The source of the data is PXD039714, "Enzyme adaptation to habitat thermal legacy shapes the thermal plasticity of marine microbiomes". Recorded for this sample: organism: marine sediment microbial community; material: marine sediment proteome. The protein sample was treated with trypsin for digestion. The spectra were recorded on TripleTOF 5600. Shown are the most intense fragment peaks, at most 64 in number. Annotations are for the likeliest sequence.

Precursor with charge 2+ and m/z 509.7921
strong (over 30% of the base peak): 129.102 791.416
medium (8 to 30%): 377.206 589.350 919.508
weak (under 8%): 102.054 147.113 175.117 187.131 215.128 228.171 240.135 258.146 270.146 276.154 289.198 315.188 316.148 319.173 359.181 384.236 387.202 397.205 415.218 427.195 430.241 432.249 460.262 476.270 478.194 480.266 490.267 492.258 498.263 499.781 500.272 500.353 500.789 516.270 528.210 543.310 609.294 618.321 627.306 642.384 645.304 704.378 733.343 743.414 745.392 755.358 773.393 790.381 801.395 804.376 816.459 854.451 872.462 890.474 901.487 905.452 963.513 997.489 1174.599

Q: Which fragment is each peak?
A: Imm-E 102.05, y1-H2O 129.10, y1 147.11, b2 228.17, y2-H2O 258.15, y2 276.15, internal-SDL 316.15, y3 377.21, y7-H2O++ 387.20, internal-SDLV 415.22, y8++ 460.26, y4 476.27, p-H2O++ 500.79, b5 543.31, y5 589.35, b6 642.38, y6 704.38, y7-H2O 773.39, y7 791.42, b8-H2O 854.45, b8 872.46, y8-H2O 901.49, y8 919.51

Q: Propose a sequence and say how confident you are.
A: VKSDLVTEK
Confidence: very strong

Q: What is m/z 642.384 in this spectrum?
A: m/z 642.384 = b6; the first 6 residues (VKSDLV), charge 1+.

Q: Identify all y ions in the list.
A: y1, y2, y3, y4, y5, y6, y7 and y8.